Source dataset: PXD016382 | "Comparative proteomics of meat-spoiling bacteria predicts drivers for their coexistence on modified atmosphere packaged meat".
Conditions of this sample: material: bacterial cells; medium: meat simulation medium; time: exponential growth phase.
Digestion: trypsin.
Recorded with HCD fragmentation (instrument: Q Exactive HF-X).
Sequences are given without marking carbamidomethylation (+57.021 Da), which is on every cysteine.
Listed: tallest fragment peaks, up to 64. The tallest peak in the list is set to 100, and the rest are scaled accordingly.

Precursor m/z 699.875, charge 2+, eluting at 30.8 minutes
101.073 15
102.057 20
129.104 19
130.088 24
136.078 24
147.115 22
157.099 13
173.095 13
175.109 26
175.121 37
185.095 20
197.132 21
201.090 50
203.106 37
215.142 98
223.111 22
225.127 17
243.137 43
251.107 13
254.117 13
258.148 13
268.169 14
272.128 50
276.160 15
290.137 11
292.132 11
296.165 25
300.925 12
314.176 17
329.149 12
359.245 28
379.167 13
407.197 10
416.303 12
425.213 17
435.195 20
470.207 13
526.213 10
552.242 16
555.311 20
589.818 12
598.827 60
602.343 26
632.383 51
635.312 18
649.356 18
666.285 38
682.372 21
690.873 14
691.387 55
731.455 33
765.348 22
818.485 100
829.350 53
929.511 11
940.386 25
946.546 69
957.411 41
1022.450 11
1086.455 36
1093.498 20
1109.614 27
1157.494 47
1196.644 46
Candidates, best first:
  TTSYQSVSEIKR: 0.99
Monoisotopic mass: 1397.7151 Da
Matched intensity: 43%
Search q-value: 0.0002
Observed mass: 1397.735 Da
Interpreted peaks:
101.073 15 Imm-Q
102.057 20 Imm-E
129.104 19 ?
130.088 24 ?
136.078 24 Imm-Y
147.115 22 ?
157.099 13 ?
173.095 13 ?
175.109 26 a2
175.121 37 y1
185.095 20 b2-H2O
197.132 21 ?
201.090 50 ?
203.106 37 b2
215.142 98 ?
223.111 22 ?
225.127 17 ?
243.137 43 ?
251.107 13 ?
254.117 13 ?
258.148 13 ?
268.169 14 ?
272.128 50 b3-H2O
276.160 15 ?
290.137 11 b3
292.132 11 ?
296.165 25 ?
300.925 12 ?
314.176 17 ?
329.149 12 ?
359.245 28 ?
379.167 13 SYQ internal
407.197 10 ?
416.303 12 y3
425.213 17 ?
435.195 20 b4-H2O
470.207 13 ?
526.213 10 ?
552.242 16 ?
555.311 20 y9^2
589.818 12 y10-H2O^2
598.827 60 y10^2
602.343 26 ?
632.383 51 y5
635.312 18 ?
649.356 18 y11^2
666.285 38 ?
682.372 21 ?
690.873 14 precursor-H2O^2
691.387 55 ?
731.455 33 y6
765.348 22 ?
818.485 100 y7
829.350 53 ?
929.511 11 y8-NH3
940.386 25 ?
946.546 69 y8
957.411 41 ?
1022.450 11 ?
1086.455 36 ?
1093.498 20 ?
1109.614 27 y9
1157.494 47 ?
1196.644 46 y10
Likely co-fragmented peptide: ELAEQYNM(+15.99)EEK, 2+, precursor 700.32. Ions: y1 (147.115), b2 (243.137), y2 (276.160), b3 (314.176), y4 (552.242), y5 (666.285), y6 (829.350), y7 (957.411), y8 (1086.455), y9 (1157.494)